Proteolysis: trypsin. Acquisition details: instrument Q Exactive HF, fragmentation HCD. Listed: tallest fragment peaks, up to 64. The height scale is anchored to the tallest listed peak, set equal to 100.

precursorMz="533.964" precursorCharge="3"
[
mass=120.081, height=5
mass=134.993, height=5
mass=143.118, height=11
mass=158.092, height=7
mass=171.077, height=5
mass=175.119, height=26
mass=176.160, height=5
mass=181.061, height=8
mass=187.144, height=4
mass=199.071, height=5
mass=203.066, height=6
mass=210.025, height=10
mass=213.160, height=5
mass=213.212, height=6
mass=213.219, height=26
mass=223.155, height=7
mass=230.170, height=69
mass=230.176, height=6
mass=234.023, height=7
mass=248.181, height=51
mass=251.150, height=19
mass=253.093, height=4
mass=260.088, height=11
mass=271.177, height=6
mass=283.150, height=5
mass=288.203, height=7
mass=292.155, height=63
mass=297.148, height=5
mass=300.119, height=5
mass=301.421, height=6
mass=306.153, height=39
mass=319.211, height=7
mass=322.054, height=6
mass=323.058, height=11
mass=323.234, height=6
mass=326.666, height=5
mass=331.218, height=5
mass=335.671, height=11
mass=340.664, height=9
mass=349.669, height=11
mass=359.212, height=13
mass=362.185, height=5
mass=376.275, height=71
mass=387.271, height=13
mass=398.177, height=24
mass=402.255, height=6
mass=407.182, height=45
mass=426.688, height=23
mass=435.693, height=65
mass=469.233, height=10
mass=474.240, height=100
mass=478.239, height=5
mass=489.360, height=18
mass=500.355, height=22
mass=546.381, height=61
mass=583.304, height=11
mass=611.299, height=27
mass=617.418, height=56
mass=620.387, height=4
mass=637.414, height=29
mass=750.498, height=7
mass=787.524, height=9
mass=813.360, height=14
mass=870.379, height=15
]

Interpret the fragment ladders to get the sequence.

Precursor m/z 533.964 at 3+ works out to 1598.870 Da neutral mass.

y series (read from the C-terminus; start 19.018, water plus a proton):
y1 376.275: +357.257 = K(+229.16)
y2 489.360: +113.085 = L/I
y3 546.381: +57.021 = G
y4 617.418: +71.037 = A
y6 787.524: +170.106 = maybe A + V, or G + L/I; order not shown
The last y ion falls 812.35 short of MH+, which corresponds to a gap that this step does not resolve

From a start of one proton (1.007), the b ions read from the N-terminal end:
b1 359.212: +358.205 = E with the terminal +229.16
b2 474.240: +115.028 = D
b3 611.299: +137.059 = H
b5 813.360: +202.061 = maybe A + M, or D + S; order not shown
b6 870.379: +57.019 = G

Given the precursor mass, the b ion at 870.379 and the y ion at 617.418 break bonds that are 113.09 apart: L/I

Putting the steps together: [+229.1629]-EDH<gap 202.061>GLAGLK[+229.1629]. This is not a full sequence. Each L may be isoleucine.

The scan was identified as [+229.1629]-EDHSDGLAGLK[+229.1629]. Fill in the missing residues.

The gap of 202.061 is SD, calculated 202.059.
Whole peptide: calculated 1598.867 Da, measured 1598.870.

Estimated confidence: 99%
Ion assignments: b2 474.240, y1 376.275, intact tag 230.170, b6^2 435.693, y3 546.381, y4 617.418, b5^2 407.182, b3^2 306.153, b3 611.299, b5-H2O^2 398.177, b6-H2O^2 426.688, y2 489.360, b6 870.379, b5 813.360, b1 359.212, b4^2 349.669, int SDG 260.088, a3 583.304, b4-H2O^2 340.664, y6 787.524, int SD 203.066, a1 331.218, b3-H2O^2 297.148, int DH 253.093